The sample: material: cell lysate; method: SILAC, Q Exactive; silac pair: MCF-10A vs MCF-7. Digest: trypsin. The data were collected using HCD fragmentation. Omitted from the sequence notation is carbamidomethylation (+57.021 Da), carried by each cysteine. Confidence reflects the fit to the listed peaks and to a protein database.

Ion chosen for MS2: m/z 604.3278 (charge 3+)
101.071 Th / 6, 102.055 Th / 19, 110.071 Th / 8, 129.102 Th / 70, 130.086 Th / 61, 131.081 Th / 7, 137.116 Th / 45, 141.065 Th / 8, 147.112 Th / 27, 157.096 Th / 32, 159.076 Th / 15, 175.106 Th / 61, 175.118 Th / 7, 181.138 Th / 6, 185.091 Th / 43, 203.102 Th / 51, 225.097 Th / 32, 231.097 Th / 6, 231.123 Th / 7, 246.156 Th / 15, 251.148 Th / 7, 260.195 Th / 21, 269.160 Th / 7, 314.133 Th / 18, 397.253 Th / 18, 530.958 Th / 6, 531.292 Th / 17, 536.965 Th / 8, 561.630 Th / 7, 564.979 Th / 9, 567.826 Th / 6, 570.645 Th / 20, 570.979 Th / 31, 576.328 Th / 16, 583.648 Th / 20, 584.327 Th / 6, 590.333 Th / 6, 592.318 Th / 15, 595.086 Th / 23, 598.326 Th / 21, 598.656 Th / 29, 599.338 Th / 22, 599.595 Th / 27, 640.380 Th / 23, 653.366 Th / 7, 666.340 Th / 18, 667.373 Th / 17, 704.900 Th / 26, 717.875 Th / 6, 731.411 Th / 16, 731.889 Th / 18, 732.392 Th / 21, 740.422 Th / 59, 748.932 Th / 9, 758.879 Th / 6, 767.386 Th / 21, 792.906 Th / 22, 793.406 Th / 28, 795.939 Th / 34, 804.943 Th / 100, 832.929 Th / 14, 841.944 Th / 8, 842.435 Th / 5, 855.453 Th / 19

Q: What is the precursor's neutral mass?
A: 1809.962 Da, where the mass equals 3 times (m/z − 1.00728).

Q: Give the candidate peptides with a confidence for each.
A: TTEAEKNERVQKHLK (prob. 0.99)

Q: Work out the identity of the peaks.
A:
y1 +K: 147.112
y2 +L: 260.195
y3 +H: 397.253
y9^2: 576.328
y10^2 +K: 640.380
y11^2 +E: 704.900
y12^2 +A: 740.422
y13^2 +E: 804.943
y13^3: 536.965
y14^3 +T: 570.645
b2 +TT: 203.102
b14^2: 832.929
y1-H2O: 129.102
y1-NH3: 130.086
y12-H2O^2: 731.411
y13-H2O^2: 795.939
b2-H2O: 185.091
b3-H2O: 314.133
b13-H2O^2: 767.386
a2: 175.106
parent-H2O^3: 598.326
parent-NH3^3: 598.656
internal TE: 231.097
internal HL: 251.148
imm. Q: 101.071
imm. E: 102.055
imm. H: 110.071
y14^3 iso1: 570.979